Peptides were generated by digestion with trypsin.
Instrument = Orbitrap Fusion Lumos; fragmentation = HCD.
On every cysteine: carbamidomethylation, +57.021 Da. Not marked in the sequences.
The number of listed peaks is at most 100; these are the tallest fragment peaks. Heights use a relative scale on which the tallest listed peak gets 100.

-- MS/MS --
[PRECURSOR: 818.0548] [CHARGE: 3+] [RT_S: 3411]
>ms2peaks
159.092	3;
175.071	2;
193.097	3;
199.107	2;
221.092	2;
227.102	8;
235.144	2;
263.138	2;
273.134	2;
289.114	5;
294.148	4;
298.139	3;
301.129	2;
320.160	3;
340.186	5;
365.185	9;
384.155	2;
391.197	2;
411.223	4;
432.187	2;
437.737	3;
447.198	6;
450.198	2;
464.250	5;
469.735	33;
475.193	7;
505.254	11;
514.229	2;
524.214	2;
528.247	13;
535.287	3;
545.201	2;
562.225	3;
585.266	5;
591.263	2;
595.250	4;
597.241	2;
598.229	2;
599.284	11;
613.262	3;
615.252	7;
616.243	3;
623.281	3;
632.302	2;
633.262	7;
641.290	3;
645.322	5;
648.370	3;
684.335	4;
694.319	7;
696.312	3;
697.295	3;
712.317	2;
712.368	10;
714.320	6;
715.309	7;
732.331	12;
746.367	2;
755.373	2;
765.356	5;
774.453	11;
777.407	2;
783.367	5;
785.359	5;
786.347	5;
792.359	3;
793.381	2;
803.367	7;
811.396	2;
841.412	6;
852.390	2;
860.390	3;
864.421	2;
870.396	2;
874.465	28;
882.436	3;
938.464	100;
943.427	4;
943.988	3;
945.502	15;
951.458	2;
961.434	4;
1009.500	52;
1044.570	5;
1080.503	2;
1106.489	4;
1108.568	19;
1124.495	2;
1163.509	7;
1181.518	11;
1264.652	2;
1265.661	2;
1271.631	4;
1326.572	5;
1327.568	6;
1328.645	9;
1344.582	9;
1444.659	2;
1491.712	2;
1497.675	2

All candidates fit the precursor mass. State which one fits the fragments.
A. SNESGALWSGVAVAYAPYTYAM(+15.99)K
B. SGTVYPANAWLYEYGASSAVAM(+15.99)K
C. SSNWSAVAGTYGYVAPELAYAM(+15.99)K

Choose C, SSNWSAVAGTYGYVAPELAYAM(+15.99)K.

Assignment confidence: 0.99
Peak labels: y2 = 294.148 | y3 = 365.185 | y4 = 528.247 | y5 = 599.284 | y6 = 712.368 | y7 = 841.412 | y8 = 938.464 | y8^2+ = 469.735 | y9 = 1009.500 | y9^2+ = 505.254 | y10 = 1108.568 | y11 = 1271.631 | y12 = 1328.645 | y13 = 1491.712 | y13^2+ = 746.367 | b2 = 175.071 | b3 = 289.114 | b4 = 475.193 | b5 = 562.225 | b6 = 633.262 | b7 = 732.331 | b8 = 803.367 | b9 = 860.390 | b10 = 961.434 | b11 = 1124.495 | b12 = 1181.518 | b13 = 1344.582 | y4-CH4SO = 464.250 | y5-CH4SO = 535.287 | y6-CH4SO = 648.370 | y8-CH4SO = 874.465 | y8-CH4SO^2+ = 437.737 | y9-CH4SO = 945.502 | y10-CH4SO = 1044.570 | y12-CH4SO = 1264.652 | b5-NH3 = 545.201 | b6-H2O = 615.252 | b7-H2O = 714.320 | b7-NH3 = 715.309 | b8-H2O = 785.359 | b8-NH3 = 786.347 | b10-H2O = 943.427 | b11-H2O = 1106.489 | b12-H2O = 1163.509 | b13-H2O = 1326.572 | b13-NH3 = 1327.568 | b15-NH3 = 1497.675 | a4 = 447.198 | internal-YG-CO = 193.097 | internal-PE-CO = 199.107 | internal-YG = 221.092 | internal-PE = 227.102 | internal-YV-CO = 235.144 | internal-YV = 263.138 | internal-NW-CO = 273.134 | internal-APE = 298.139 | internal-NW = 301.129 | internal-GYV = 320.160 | internal-PEL = 340.186 | internal-YGY = 384.155 | internal-GYVA = 391.197 | internal-APEL = 411.223 | internal-PELAYA = 645.322 | imm W = 159.092 | y12-CH4SO isotope = 1265.661